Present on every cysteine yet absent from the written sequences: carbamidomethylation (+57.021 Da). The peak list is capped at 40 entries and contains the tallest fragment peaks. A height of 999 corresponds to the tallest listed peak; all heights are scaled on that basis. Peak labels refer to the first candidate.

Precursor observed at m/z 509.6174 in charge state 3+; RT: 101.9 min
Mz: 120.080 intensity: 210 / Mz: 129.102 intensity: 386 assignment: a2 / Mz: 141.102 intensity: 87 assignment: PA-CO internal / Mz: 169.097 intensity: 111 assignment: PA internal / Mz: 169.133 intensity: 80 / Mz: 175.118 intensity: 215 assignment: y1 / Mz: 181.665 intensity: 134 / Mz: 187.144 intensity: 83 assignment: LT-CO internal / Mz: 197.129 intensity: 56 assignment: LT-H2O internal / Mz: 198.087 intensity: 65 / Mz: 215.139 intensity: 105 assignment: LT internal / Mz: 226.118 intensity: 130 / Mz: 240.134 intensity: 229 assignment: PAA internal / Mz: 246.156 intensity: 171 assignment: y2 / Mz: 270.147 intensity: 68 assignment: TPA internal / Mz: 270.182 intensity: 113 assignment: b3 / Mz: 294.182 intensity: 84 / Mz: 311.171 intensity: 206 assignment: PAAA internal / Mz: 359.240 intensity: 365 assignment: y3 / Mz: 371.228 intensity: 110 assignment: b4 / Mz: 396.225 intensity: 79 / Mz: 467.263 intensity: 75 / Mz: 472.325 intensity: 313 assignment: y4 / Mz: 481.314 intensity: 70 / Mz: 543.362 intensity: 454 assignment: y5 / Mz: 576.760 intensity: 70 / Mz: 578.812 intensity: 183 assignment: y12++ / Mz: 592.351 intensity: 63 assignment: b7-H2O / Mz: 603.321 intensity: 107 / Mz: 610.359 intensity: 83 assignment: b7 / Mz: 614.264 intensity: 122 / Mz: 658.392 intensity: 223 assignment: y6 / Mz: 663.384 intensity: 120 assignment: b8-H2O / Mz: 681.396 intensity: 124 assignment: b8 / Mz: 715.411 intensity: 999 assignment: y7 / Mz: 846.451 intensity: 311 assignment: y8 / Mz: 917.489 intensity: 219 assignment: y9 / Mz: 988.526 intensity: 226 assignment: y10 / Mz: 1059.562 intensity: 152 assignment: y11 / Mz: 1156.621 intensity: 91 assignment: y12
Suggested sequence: GVLTPAAAMGDALLAR (confident, 99%)
Formula: C66H115N19O20S | Calculated monoisotopic mass: 1525.8286 Da | Error: +1.1 ppm | Bonds covered: 13 of 15 | Neutral mass: 1525.830 Da

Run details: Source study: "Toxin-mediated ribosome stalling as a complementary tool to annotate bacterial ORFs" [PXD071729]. Organism: Mycobacterium tuberculosis H37Rv. Proteins were subjected to digestion with trypsin. Measurements were performed with Orbitrap Eclipse as the instrument.